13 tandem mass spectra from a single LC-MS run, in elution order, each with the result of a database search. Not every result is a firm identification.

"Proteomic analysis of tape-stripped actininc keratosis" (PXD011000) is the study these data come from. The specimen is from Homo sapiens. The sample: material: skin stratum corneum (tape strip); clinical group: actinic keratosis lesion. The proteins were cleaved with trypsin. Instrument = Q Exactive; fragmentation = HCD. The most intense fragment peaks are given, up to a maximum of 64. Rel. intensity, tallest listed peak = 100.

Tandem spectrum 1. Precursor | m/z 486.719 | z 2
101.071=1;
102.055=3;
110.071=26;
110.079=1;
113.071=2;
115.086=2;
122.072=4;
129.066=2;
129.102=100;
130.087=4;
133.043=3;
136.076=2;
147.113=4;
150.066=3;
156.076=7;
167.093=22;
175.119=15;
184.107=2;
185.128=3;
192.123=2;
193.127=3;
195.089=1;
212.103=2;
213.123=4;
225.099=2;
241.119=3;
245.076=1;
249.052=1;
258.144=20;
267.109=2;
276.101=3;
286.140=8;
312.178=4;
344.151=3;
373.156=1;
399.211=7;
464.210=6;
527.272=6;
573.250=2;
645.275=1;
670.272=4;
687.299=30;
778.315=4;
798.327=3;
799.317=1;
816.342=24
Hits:
- (+57.02)-VEC(+57.02)QSHR - 85%
Peak identities: 101.071 = Q immonium; 102.055 = E immonium; 110.071 = H immonium; 129.102 = a1; 133.043 = C(cam) immonium; 175.119 = y1; 225.099 = internal SH; 258.144 = a2; 286.140 = b2; 312.178 = y2; 344.151 = y5++; 399.211 = y3; 527.272 = y4; 670.272 = y5-NH3; 687.299 = y5; 798.327 = b6; 799.317 = y6-NH3; 816.342 = y6

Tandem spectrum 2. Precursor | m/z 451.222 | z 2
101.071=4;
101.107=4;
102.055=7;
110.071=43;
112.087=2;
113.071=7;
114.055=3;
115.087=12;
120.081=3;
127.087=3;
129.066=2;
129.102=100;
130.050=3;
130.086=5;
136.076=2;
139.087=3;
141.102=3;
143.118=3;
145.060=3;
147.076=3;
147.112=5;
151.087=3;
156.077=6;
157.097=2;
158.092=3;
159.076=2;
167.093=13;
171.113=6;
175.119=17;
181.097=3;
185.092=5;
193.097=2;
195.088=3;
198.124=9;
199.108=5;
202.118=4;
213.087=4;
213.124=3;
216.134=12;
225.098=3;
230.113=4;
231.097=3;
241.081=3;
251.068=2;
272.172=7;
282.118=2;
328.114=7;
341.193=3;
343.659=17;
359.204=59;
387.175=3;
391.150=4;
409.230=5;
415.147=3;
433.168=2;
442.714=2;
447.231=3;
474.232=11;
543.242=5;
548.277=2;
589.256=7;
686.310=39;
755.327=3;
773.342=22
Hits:
- KSPDDPSR - 99%
Peak identities: 101.107 = a1; 112.087 = R-NH3 immonium; 157.097 = internal SP-CO; 158.092 = y1-NH3; 175.119 = y1; 185.092 = internal SP; 198.124 = b2-H2O; 199.108 = b2-NH3; 213.087 = internal PD; 216.134 = b2; 328.114 = internal PDD; 341.193 = y3-H2O; 343.659 = y6++; 359.204 = y3; 387.175 = y7++; 415.147 = internal SPDD; 474.232 = y4; 543.242 = b5; 589.256 = y5; 686.310 = y6; 755.327 = y7-H2O; 773.342 = y7

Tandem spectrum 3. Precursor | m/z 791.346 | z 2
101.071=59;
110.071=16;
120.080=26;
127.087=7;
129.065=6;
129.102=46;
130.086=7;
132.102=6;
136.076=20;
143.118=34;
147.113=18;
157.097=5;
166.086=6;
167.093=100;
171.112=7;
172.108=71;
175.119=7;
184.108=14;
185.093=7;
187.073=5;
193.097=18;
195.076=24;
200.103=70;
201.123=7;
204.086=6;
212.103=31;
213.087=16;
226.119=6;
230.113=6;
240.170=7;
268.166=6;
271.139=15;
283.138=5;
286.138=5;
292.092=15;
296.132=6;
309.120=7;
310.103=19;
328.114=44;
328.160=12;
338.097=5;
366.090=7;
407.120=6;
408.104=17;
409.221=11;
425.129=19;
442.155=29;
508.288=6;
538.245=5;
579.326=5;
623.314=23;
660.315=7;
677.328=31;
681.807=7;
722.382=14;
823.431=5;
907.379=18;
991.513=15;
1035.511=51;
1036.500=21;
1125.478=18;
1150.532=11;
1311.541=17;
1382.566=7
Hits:
- (+57.02)-AAAGEFADDPC(+57.02)SSVK - 85%
Peak identities: 101.071 = a1; 120.080 = F immonium; 129.065 = b1; 129.102 = y1-H2O; 130.086 = y1-NH3; 147.113 = y1; 172.108 = a2; 200.103 = b2; 271.139 = b3; 328.114 = internal DDP; 328.160 = b4; 660.315 = y6-NH3; 677.328 = y6; 907.379 = y8; 1125.478 = y10; 1311.541 = y12; 1382.566 = y13

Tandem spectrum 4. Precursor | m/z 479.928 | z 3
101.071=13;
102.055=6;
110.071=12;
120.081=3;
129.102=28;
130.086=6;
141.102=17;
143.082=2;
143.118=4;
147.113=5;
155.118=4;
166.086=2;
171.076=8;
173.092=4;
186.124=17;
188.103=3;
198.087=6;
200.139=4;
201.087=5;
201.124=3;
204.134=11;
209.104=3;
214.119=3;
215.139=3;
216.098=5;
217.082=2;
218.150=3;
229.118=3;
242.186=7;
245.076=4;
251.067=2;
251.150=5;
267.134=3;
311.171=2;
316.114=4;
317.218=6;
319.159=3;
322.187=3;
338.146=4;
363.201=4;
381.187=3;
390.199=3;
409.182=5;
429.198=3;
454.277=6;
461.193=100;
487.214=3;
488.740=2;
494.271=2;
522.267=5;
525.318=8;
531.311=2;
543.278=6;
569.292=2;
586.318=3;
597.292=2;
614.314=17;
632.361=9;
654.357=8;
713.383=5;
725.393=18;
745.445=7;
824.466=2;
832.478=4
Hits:
- KLDE(+57.02)AVAEAHLGK - 35%
- (+57.02)-KLDEAVAEAHLGK - 20%
- KLD(+57.02)EAVAEAHLGK - 15%
Same sequence; the site is what is uncertain.
Peak identities for the first candidate: 102.055 = E immonium; 110.071 = H immonium; 129.102 = y1-H2O; 130.086 = y1-NH3; 147.113 = y1; 186.124 = y2-H2O; 204.134 = y2; 242.186 = b2; 317.218 = y3; 322.187 = internal AHL; 338.146 = internal EAH; 363.201 = y7++; 409.182 = internal AEAH; 454.277 = y4; 525.318 = y5; 543.278 = b4; 586.318 = a5; 597.292 = b5-NH3; 614.314 = b5; 654.357 = y6; 713.383 = b6; 725.393 = y7; 824.466 = y8

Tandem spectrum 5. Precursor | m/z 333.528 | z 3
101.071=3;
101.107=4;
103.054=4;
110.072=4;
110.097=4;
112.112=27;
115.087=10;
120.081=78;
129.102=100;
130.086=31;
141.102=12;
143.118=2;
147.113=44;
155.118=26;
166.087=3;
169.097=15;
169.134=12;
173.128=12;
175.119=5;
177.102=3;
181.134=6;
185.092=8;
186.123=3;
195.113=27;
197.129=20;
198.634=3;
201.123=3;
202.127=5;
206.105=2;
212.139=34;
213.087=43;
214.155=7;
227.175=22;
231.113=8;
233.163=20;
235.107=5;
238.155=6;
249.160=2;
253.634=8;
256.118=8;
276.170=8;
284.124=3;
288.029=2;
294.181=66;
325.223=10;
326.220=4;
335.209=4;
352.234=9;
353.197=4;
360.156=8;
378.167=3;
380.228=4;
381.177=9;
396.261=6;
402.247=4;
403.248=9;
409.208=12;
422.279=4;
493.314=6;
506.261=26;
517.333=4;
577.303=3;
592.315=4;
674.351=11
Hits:
- (+26.02)-IGKPAPDFK - 85%
Peak identities: 101.107 = K immonium; 112.112 = a1; 120.081 = F immonium; 129.102 = y1-H2O; 130.086 = y1-NH3; 141.102 = internal PA-CO; 147.113 = y1; 169.097 = internal PA; 169.134 = a2; 185.092 = internal PD-CO; 186.123 = internal GK; 197.129 = b2; 213.087 = internal PD; 238.155 = b5-H2O++; 253.634 = y4++; 276.170 = y2-H2O; 284.124 = internal APD; 294.181 = y2; 325.223 = b3; 353.197 = b7++; 360.156 = internal PDF; 381.177 = internal PAPD; 409.208 = y3; 422.279 = b4; 493.314 = b5; 506.261 = y4; 577.303 = y5; 674.351 = y6

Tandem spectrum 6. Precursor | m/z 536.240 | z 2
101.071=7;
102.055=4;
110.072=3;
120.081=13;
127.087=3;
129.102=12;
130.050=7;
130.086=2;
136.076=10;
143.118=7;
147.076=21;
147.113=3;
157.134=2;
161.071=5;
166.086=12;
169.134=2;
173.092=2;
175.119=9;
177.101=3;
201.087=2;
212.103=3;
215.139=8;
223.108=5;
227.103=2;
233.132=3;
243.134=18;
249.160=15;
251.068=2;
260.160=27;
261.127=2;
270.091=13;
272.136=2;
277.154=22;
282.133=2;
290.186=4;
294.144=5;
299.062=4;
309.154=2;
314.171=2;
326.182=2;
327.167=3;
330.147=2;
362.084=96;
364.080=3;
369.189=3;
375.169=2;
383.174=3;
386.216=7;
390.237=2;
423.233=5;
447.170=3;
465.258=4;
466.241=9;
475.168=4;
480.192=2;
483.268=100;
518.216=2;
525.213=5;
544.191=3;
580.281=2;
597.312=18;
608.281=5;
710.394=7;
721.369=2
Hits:
- C(+39.99)AM(+15.99)LNPPNR - 75%
Peak identities: 175.119 = y1; 212.103 = internal NP; 233.132 = internal M(+15.99)L-CO; 261.127 = internal M(+15.99)L; 272.136 = y2-NH3; 309.154 = internal NPP; 362.084 = b3; 369.189 = y3-NH3; 375.169 = internal M(+15.99)LN; 386.216 = y3; 447.170 = a4; 465.258 = y4-H2O; 466.241 = y4-NH3; 475.168 = b4; 483.268 = y4; 525.213 = b5-CH4SO; 580.281 = y5-NH3; 597.312 = y5; 710.394 = y6

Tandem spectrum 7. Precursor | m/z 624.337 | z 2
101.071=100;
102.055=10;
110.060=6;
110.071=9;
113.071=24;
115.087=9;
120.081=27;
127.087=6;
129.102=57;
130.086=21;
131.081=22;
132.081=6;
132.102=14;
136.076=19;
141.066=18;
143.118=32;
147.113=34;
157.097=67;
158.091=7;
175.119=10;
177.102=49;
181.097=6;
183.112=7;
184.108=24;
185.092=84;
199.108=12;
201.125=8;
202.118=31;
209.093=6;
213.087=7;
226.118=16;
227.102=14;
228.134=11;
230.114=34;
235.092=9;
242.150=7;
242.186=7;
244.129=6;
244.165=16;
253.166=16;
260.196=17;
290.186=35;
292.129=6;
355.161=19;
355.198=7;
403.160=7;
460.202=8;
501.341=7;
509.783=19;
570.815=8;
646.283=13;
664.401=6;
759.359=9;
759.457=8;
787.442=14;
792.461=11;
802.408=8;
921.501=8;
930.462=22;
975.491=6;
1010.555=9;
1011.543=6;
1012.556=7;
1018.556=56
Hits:
- (+57.02)-ATPEQYQILK - 70%
Peak identities: 101.071 = a1; 102.055 = E immonium; 129.102 = y1-H2O; 130.086 = y1-NH3; 136.076 = Y immonium; 147.113 = y1; 202.118 = a2; 230.114 = b2; 242.186 = y2-H2O; 260.196 = y2; 355.161 = internal PEQ; 501.341 = y4; 509.783 = y8++; 646.283 = internal PEQYQ; 664.401 = y5; 792.461 = y6; 921.501 = y7; 1018.556 = y8

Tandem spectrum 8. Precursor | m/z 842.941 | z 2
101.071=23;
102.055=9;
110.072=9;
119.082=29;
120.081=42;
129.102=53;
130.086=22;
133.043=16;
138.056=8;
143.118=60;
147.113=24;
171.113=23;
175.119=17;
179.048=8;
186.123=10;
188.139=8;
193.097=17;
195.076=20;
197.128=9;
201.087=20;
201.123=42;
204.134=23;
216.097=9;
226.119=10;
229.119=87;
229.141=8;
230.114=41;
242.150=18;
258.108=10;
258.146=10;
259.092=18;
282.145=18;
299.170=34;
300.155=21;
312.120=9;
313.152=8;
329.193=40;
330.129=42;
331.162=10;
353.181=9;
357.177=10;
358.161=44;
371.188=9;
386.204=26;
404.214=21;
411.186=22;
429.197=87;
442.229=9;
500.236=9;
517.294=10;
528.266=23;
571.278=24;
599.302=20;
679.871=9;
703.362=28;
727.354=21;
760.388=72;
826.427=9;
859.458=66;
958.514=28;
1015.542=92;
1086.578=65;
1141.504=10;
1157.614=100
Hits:
- VEEAVAAGVVGGEIQEK - 99%
Peak identities: 101.071 = Q immonium; 102.055 = E immonium; 129.102 = y1-H2O; 130.086 = y1-NH3; 143.118 = internal AV-CO; 147.113 = y1; 171.113 = internal AV; 201.087 = internal EA; 201.123 = a2; 229.119 = b2; 230.114 = internal QE-CO; 242.150 = internal IQ; 258.108 = internal QE; 258.146 = y2-H2O; 259.092 = internal EE; 282.145 = internal EAV-H2O; 299.170 = internal VAAG; 300.155 = internal EAV; 312.120 = internal EEA-H2O; 330.129 = internal EEA; 357.177 = internal GGEI; 358.161 = b3; 386.204 = y3-H2O; 404.214 = y3; 411.186 = b4-H2O; 429.197 = b4; 500.236 = internal EIQE; 517.294 = y4; 528.266 = b5; 599.302 = b6; 703.362 = y6; 760.388 = y7; 826.427 = b9; 859.458 = y8; 958.514 = y9; 1015.542 = y10; 1086.578 = y11; 1157.614 = y12

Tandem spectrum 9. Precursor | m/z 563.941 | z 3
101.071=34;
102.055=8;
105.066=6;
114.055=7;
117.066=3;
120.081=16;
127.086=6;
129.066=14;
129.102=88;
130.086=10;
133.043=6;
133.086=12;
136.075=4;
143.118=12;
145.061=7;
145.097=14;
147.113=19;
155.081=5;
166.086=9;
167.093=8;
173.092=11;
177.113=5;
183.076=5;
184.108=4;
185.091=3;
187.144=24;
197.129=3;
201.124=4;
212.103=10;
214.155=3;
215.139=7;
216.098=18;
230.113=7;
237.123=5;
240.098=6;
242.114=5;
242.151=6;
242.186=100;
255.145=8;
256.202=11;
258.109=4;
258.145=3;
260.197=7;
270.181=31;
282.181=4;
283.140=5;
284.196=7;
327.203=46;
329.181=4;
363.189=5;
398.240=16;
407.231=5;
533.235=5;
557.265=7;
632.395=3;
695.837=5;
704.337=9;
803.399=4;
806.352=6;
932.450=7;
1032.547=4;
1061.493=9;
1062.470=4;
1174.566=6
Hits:
- GATASQLEEVFH(+57.02)SEK - 75%
Peak identities: 101.071 = a2; 102.055 = E immonium; 120.081 = F immonium; 129.066 = b2; 129.102 = y1-H2O; 130.086 = y1-NH3; 147.113 = y1; 173.092 = y3-H2O++; 212.103 = b3-H2O; 230.113 = b3; 258.145 = y2-H2O; 283.140 = b4-H2O; 329.181 = internal SQL; 363.189 = y3; 557.265 = y4; 704.337 = y5; 803.399 = y6; 932.450 = y7; 1061.493 = y8; 1174.566 = y9

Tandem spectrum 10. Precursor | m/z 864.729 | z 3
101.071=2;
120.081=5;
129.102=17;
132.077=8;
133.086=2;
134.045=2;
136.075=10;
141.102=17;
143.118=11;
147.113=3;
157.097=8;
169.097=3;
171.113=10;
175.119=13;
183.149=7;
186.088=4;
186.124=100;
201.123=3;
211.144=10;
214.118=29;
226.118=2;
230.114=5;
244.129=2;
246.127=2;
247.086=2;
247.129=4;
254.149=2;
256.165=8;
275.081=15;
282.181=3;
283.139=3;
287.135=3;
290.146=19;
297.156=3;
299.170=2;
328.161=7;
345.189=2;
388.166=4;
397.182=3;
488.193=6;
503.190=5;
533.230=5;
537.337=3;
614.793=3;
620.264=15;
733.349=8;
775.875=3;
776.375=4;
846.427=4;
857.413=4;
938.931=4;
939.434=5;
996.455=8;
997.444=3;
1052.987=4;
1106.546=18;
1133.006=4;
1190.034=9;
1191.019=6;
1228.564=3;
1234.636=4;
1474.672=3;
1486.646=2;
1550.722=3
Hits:
- (+57.02)-GVNC(+57.02)IDYYSGGDKPYLISGADDR - 70%
Peak identities: 136.075 = Y immonium; 175.119 = y1; 186.124 = a2; 201.123 = internal IS; 214.118 = b2; 244.129 = internal DK; 247.086 = internal NC(+57.02)-CO; 275.081 = internal NC(+57.02); 290.146 = y2; 328.161 = b3; 388.166 = internal NC(+57.02)I; 488.193 = b4; 503.190 = internal NC(+57.02)ID; 533.230 = y5; 620.264 = y6; 733.349 = y7; 775.875 = y15++; 776.375 = y15++ isotope; 846.427 = y8; 857.413 = y16++; 938.931 = y17++; 939.434 = y17++ isotope; 996.455 = y18++; 1052.987 = y19++; 1106.546 = y10; 1133.006 = y20++; 1190.034 = y21++; 1234.636 = y11; 1486.646 = b13; 1550.722 = y15

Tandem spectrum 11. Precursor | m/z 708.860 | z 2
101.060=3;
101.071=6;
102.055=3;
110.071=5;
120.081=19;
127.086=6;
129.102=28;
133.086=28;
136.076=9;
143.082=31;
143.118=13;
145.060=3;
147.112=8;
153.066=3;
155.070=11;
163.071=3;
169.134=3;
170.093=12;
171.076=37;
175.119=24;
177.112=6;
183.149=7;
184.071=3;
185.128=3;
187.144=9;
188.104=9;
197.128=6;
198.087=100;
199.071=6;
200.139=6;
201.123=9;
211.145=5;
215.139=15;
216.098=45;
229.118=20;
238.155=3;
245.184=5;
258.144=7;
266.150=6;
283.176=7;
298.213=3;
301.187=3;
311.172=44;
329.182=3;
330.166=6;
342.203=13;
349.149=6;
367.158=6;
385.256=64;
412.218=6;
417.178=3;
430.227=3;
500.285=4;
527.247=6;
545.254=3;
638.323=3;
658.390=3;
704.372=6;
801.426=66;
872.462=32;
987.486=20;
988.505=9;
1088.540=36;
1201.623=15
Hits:
- (+57.02)-GTITDAPGFDPLR - 70%
Peak identities: 120.081 = F immonium; 175.119 = y1; 183.149 = internal PL-CO; 187.144 = internal TI-CO; 188.104 = a2; 197.128 = internal TI-H2O; 198.087 = b2-H2O; 211.145 = internal PL; 215.139 = internal TI; 216.098 = b2; 301.187 = a3; 311.172 = b3-H2O; 329.182 = b3; 330.166 = internal ITD; 385.256 = y3; 412.218 = b4-H2O; 417.178 = internal PGFD; 430.227 = b4; 500.285 = y4; 527.247 = b5-H2O; 545.254 = b5; 704.372 = y6; 801.426 = y7; 872.462 = y8; 987.486 = y9; 1088.540 = y10; 1201.623 = y11

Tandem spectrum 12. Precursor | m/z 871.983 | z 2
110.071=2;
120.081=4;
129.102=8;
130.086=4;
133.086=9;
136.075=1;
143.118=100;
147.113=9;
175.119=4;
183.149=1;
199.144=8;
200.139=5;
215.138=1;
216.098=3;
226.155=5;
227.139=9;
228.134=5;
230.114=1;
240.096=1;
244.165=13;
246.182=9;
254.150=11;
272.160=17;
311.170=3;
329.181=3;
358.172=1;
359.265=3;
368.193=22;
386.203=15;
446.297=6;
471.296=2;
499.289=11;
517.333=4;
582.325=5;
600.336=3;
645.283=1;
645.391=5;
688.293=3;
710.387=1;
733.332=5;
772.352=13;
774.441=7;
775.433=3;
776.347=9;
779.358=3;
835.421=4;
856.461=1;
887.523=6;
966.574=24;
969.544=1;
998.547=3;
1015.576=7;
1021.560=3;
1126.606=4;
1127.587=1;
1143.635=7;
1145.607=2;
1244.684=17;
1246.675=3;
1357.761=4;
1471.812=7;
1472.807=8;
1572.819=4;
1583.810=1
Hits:
- (+57.02)-ITNLTQQLEQASIVK - 70%
Peak identities: 129.102 = y1-H2O; 130.086 = y1-NH3; 143.118 = a1; 147.113 = y1; 200.139 = internal NL-CO; 215.138 = internal LT; 216.098 = internal TN; 228.134 = internal NL; 230.114 = internal TQ; 244.165 = a2; 246.182 = y2; 254.150 = b2-H2O; 272.160 = b2; 311.170 = internal TNL-H2O; 329.181 = internal TNL; 358.172 = internal TQQ; 359.265 = y3; 368.193 = b3-H2O; 386.203 = b3; 446.297 = y4; 471.296 = a4; 499.289 = b4; 517.333 = y5; 582.325 = b5-H2O; 600.336 = b5; 645.391 = y6; 710.387 = b6-H2O; 774.441 = y7; 856.461 = b7; 887.523 = y8; 969.544 = b8; 998.547 = y9-NH3; 1015.576 = y9; 1126.606 = y10-NH3; 1143.635 = y10; 1244.684 = y11; 1357.761 = y12; 1471.812 = y13; 1472.807 = y13 isotope

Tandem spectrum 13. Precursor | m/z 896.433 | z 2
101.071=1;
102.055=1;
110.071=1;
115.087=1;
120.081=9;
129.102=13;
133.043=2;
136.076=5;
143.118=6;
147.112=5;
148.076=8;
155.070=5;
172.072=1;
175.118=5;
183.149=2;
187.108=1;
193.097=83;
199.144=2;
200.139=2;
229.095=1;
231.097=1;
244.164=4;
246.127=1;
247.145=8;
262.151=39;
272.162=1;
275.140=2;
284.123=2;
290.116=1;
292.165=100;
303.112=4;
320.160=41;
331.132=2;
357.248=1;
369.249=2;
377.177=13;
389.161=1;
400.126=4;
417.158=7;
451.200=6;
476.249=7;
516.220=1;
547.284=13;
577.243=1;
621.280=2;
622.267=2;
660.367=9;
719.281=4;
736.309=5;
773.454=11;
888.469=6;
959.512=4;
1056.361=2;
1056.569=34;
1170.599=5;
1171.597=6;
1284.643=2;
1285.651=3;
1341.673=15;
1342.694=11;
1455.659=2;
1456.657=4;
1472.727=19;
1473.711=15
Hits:
- (+57.02)-YVMGNNPADLLAVDSR - 40%
Peak identities: 136.076 = Y immonium; 172.072 = internal GN; 175.118 = y1; 193.097 = a1; 229.095 = internal NN; 262.151 = y2; 284.123 = internal PAD; 292.165 = a2; 303.112 = internal MGN; 320.160 = b2; 377.177 = y3; 451.200 = b3; 476.249 = y4; 547.284 = y5; 622.267 = b5; 660.367 = y6; 719.281 = b6-NH3; 736.309 = b6; 773.454 = y7; 888.469 = y8; 959.512 = y9; 1056.569 = y10; 1170.599 = y11; 1171.597 = y11 isotope; 1284.643 = y12; 1285.651 = y12 isotope; 1341.673 = y13; 1472.727 = y14